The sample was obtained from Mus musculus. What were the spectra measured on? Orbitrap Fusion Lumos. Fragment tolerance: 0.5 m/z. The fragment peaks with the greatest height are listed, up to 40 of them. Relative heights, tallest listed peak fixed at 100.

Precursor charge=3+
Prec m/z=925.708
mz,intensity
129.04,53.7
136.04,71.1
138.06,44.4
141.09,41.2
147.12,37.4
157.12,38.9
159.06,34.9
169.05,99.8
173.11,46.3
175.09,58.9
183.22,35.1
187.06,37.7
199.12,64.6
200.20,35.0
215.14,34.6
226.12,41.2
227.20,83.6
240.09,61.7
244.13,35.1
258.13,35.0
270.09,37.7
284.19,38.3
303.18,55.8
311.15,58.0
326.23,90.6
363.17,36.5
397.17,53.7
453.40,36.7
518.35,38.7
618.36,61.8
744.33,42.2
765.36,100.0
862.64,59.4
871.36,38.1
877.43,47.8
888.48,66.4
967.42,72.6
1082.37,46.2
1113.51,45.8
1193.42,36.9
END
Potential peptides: not identified
Observed mass: 2774.102 Da